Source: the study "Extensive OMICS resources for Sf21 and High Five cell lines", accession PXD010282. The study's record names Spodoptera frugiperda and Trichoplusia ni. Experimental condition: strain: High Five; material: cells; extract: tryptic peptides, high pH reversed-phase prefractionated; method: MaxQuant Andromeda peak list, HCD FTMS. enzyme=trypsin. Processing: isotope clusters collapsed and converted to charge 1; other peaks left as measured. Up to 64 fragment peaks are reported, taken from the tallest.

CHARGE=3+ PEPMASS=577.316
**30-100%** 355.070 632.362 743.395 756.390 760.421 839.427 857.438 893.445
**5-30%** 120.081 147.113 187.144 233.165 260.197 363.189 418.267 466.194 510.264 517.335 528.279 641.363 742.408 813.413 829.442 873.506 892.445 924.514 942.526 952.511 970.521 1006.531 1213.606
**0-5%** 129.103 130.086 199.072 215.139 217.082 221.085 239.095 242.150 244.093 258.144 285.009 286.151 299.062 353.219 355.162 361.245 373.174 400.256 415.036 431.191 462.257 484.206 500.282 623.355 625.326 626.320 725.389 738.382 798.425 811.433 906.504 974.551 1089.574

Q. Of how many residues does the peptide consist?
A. Length: 15 residues.

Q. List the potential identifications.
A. ERLEIDTLQDVGTLK
ID confidence: 0.99

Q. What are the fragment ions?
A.
b7 857.438
y7 760.421
b6 756.390
b7-H2O 839.427
y6 632.362
y7-NH3 743.395
b4 528.279
y5 517.335
b8 970.521
y4 418.267
y7-H2O 742.408
b5 641.363
y8 873.506
a8 942.526
y2 260.197
y1 147.113
internal TL-CO 187.144
a7 829.442
b8-H2O 952.511
b4-H2O 510.264
b10 1213.606
y9 974.551
b6-H2O 738.382
internal QD 244.093
y1-H2O 129.103
y3 361.245
a4 500.282
y4-H2O 400.256
b5-H2O 623.355
internal DT-H2O 199.072
internal DT 217.082
internal DVGT 373.174
y10 1089.574
internal LQ 242.150
y1-NH3 130.086
internal TL 215.139
internal VGT 258.144
b2 286.151

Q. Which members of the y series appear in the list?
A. y1, y2, y3, y4, y5, y6, y7, y8, y9 and y10.